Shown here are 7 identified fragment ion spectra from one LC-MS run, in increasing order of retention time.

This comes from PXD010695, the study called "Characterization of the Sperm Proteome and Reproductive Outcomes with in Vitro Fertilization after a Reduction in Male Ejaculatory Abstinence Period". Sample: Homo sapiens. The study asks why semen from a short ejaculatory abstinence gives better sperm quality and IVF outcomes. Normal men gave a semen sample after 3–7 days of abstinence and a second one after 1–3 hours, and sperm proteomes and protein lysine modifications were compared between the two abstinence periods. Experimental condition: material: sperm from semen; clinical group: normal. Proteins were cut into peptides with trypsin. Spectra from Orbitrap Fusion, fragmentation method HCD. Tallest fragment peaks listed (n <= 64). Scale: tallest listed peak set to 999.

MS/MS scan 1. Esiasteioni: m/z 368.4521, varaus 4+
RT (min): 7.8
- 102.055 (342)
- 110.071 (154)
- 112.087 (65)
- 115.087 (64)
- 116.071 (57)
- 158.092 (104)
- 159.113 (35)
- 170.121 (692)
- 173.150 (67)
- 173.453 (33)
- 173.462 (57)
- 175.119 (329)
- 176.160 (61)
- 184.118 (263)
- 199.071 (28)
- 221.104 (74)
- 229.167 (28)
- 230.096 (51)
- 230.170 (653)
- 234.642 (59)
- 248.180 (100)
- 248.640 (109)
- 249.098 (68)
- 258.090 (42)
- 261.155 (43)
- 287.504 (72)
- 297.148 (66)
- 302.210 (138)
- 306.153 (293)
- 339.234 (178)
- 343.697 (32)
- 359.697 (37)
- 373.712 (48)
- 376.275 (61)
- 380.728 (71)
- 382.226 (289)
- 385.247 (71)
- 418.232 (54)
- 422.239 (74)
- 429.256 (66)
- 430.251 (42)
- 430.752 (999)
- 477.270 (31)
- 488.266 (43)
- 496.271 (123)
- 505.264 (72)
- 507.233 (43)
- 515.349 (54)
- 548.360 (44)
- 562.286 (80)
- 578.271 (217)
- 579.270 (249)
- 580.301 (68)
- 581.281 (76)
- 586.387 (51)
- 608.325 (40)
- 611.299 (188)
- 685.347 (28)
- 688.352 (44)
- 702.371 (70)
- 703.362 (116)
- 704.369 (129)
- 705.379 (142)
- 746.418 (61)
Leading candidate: (+229.16)-HEDPC(+57.02)AK(+229.16)R
Estimated confidence: 0.99
Calculated mass: 1469.7815 Da
Explained peaks: 175.119 y1, 302.210 y3(2+), 382.226 y4(2+), 430.752 y5(2+), 287.504 y5(3+), 488.266 y6(2+), 184.118 b1(2+), 496.271 b2, 248.640 b2(2+), 611.299 b3, 306.153 b3(2+), 158.092 y1-17, 515.349 y2-17, 586.387 y3-17, 746.418 y4-17, 373.712 y4-17(2+), 422.239 y5-17(2+), 297.148 b3-18(2+), 339.234 a1, 230.096 internal PC(+57.02)-28, 258.090 internal PC(+57.02), 102.055 imm. E, 110.071 imm. H, 112.087 imm. R-17, 230.170 whole tag

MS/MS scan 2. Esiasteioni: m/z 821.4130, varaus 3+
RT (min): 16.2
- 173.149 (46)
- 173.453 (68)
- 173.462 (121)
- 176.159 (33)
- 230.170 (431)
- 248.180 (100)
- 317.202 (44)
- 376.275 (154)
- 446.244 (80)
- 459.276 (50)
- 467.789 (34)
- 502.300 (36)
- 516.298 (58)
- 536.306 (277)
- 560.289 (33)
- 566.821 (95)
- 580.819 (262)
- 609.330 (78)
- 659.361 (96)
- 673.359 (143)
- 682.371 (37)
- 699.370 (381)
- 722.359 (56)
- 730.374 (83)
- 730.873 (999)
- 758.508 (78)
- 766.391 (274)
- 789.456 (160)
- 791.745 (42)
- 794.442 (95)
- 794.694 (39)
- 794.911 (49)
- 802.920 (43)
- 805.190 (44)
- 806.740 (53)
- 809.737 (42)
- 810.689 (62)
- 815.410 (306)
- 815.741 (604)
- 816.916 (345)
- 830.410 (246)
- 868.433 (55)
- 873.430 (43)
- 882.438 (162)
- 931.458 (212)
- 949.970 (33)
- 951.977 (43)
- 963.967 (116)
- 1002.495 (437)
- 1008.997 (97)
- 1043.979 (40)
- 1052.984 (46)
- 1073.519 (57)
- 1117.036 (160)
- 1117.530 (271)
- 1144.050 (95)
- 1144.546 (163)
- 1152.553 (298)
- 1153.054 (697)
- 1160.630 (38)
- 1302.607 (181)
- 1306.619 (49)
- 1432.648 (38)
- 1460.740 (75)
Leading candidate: (+229.16)-SENK(+229.16)NEGQDATMYC(+57.02)K(+229.16)
Estimated confidence: 0.99
Calculated mass: 2461.2186 Da
Explained peaks: 376.275 y1, 536.306 y2, 699.370 y3, 830.410 y4, 931.458 y5, 1002.495 y6, 1117.530 y7, 1302.607 y9, 951.977 y12(2+), 1008.997 y13(2+), 1073.519 y14(2+), 317.202 b1, 446.244 b2, 560.289 b3, 459.276 b4(2+), 516.298 b5(2+), 1160.630 b6, 580.819 b6(2+), 609.330 b7(2+), 673.359 b8(2+), 1460.740 b9, 730.873 b9(2+), 766.391 b10(2+), 816.916 b11(2+), 882.438 b12(2+), 963.967 b13(2+), 1043.979 b14(2+), 722.359 b9-17(2+), 873.430 b12-18(2+), 815.410 parent-18(3+), 815.741 parent-17(3+), 230.170 whole tag

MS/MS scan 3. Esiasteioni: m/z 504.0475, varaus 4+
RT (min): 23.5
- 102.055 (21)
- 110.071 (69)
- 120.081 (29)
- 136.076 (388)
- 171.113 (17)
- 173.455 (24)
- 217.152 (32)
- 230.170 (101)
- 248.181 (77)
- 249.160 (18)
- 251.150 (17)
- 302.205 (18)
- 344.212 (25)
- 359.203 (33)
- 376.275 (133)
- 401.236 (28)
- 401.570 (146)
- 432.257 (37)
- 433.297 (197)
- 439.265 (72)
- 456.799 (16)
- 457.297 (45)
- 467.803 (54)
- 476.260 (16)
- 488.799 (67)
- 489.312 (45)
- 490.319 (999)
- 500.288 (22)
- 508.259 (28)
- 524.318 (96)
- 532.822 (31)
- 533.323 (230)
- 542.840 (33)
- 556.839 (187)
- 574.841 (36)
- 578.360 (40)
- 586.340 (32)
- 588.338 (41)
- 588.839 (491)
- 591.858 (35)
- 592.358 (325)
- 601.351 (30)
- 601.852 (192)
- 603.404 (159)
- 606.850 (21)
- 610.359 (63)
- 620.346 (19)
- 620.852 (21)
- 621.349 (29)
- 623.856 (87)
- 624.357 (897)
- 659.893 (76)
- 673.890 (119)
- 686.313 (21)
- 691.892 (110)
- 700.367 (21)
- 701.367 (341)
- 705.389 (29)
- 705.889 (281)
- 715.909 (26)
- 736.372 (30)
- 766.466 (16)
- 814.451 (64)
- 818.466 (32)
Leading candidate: (+229.16)-M(+15.99)K(+229.16)EIAEAYLGGK(+229.16)
Estimated confidence: 0.99
Calculated mass: 2012.1585 Da
Explained peaks: 376.275 y1, 433.297 y2, 217.152 y2(2+), 490.319 y3, 603.404 y4, 302.205 y4(2+), 766.466 y5, 432.257 b3(2+), 488.799 b4(2+), 524.318 b5(2+), 588.839 b6(2+), 624.357 b7(2+), 705.889 b8(2+), 171.113 internal LG, 102.055 imm. E, 136.076 imm. Y, 230.170 whole tag

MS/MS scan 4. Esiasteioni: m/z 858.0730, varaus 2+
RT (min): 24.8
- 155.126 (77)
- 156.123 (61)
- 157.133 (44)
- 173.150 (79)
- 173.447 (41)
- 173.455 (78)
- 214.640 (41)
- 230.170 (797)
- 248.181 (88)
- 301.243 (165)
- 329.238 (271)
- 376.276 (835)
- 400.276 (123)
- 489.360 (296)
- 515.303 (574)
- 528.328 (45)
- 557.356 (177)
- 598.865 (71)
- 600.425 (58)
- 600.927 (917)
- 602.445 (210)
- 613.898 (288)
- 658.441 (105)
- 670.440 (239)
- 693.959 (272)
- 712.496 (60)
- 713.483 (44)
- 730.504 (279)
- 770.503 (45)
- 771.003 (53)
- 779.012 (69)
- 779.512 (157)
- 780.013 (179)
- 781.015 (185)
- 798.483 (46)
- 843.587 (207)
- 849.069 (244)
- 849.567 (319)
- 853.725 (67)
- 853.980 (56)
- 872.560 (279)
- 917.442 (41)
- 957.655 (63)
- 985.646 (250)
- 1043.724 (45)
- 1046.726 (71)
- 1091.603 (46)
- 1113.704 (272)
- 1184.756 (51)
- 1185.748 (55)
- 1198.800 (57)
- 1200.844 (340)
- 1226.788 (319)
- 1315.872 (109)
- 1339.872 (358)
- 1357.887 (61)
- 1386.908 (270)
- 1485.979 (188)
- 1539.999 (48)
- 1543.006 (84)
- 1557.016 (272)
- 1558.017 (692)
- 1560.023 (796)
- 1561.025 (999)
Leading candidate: (+229.16)-VADK(+229.16)IQLIK(+229.16)
Estimated confidence: 0.99
Calculated mass: 1714.1325 Da
Explained peaks: 376.276 y1, 489.360 y2, 602.445 y3, 730.504 y4, 843.587 y5, 1200.844 y6, 600.927 y6(2+), 1315.872 y7, 658.441 y7(2+), 1386.908 y8, 693.959 y8(2+), 329.238 b1, 400.276 b2, 515.303 b3, 872.560 b4, 985.646 b5, 1113.704 b6, 557.356 b6(2+), 1226.788 b7, 613.898 b7(2+), 1339.872 b8, 670.440 b8(2+), 712.496 y4-18, 713.483 y4-17, 301.243 a1, 957.655 a5, 1198.800 a7, 849.069 parent-18(2+), 849.567 parent-17(2+), 230.170 whole tag

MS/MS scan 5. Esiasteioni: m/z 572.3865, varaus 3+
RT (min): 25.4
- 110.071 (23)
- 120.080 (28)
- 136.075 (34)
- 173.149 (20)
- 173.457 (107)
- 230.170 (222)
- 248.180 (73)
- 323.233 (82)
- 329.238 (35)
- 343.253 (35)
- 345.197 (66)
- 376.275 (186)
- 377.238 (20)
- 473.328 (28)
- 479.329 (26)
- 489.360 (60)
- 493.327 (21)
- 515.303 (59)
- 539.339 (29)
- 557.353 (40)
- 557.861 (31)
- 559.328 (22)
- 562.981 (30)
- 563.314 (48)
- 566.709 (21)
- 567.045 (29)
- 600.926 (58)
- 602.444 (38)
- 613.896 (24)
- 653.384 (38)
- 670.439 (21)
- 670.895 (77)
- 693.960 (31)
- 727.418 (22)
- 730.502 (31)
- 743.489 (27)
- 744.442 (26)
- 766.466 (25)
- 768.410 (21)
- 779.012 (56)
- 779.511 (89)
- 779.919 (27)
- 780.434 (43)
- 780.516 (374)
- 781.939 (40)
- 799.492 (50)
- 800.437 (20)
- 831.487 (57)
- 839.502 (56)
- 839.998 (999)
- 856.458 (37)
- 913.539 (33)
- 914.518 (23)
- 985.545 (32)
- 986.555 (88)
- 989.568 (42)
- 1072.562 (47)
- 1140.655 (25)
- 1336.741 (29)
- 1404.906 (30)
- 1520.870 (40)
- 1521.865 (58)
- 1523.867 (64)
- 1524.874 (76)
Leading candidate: (+229.16)-VADK(+229.16)IQLIK(+229.16)
Estimated confidence: 0.90
Calculated mass: 1714.1325 Da
Explained peaks: 376.275 y1, 489.360 y2, 602.444 y3, 730.502 y4, 600.926 y6(2+), 693.960 y8(2+), 329.238 b1, 515.303 b3, 493.327 b5(2+), 557.353 b6(2+), 613.896 b7(2+), 670.439 b8(2+), 566.709 parent-17(3+), 230.170 whole tag, 567.045 parent-17(3+) 13C

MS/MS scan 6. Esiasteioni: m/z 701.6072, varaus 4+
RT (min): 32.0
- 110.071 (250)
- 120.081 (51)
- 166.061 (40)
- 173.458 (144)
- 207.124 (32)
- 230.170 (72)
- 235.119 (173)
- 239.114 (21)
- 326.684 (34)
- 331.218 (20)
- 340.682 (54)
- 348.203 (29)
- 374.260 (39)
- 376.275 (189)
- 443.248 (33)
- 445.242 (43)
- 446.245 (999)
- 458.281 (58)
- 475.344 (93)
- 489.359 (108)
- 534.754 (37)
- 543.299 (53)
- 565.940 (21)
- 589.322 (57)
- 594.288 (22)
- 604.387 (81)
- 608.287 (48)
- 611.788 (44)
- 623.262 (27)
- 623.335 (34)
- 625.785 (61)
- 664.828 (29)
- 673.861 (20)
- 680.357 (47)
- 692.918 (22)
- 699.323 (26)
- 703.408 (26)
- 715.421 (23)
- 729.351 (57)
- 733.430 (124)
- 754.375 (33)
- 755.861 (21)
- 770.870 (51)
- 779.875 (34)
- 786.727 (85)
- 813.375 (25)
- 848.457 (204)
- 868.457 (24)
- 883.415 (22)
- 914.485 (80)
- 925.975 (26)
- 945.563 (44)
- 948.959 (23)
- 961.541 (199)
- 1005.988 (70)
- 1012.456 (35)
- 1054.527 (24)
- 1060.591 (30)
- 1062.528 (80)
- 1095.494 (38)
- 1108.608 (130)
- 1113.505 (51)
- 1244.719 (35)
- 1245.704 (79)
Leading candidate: (+229.16)-TDPHLC(+57.02)DFLETHFLDEEVK(+229.16)
Estimated confidence: 0.99
Calculated mass: 2802.3940 Da
Explained peaks: 376.275 y1, 475.344 y2, 604.387 y3, 733.430 y4, 848.457 y5, 961.541 y6, 1108.608 y7, 623.335 y8(2+), 673.861 y9(2+), 868.457 y12(2+), 925.975 y13(2+), 1005.988 y14(2+), 1062.528 y15(2+), 754.375 y16(3+), 786.727 y17(3+), 331.218 b1, 446.245 b2, 543.299 b3, 680.357 b4, 340.682 b4(2+), 534.754 b7(2+), 608.287 b8(2+), 664.828 b9(2+), 729.351 b10(2+), 779.875 b11(2+), 565.940 b12(3+), 715.421 y4-18, 770.870 b11-18(2+), 207.124 internal PH-28, 235.119 internal PH, 239.114 internal TH, 348.203 internal PHL, 623.262 internal PHLC(+57.02)D, 110.071 imm. H, 120.081 imm. F, 230.170 whole tag

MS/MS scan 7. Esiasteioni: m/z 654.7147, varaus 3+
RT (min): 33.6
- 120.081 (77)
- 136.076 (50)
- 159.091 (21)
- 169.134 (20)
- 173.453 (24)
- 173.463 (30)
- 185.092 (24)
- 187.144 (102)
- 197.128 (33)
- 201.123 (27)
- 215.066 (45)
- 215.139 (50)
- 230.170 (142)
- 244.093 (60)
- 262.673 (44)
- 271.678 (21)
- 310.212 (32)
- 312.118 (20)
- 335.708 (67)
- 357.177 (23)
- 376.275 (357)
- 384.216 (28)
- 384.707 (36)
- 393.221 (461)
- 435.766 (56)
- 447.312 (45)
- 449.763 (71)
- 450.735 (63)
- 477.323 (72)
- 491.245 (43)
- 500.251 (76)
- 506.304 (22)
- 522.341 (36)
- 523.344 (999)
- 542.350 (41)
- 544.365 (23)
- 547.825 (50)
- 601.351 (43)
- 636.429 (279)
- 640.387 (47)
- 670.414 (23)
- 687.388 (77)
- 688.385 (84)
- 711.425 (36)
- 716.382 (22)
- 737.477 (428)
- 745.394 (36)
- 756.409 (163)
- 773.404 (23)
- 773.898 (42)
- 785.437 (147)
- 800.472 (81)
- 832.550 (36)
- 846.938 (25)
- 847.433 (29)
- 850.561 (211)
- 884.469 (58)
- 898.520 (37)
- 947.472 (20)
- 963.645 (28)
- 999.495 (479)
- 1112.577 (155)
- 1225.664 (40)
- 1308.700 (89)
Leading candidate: (+42.01)-GDPSK(+229.16)QDILTIFK(+229.16)
Estimated confidence: 0.99
Calculated mass: 1961.1239 Da
Explained peaks: 376.275 y1, 523.344 y2, 636.429 y3, 737.477 y4, 850.561 y5, 963.645 y6, 215.066 b2, 312.118 b3, 756.409 b5, 884.469 b6, 999.495 b7, 500.251 b7(2+), 1112.577 b8, 1225.664 b9, 832.550 y5-18, 491.245 b7-18(2+), 1308.700 b10-18, 185.092 internal PS, 187.144 internal LT-28, 197.128 internal LT-18, 215.139 internal LT, 244.093 internal QD, 357.177 internal QDI, 542.350 internal PSK(+229.16), 601.351 internal K(+229.16)QD, 688.385 internal SK(+229.16)QD, 785.437 internal PSK(+229.16)QD, 898.520 internal PSK(+229.16)QDI, 120.081 imm. F, 230.170 whole tag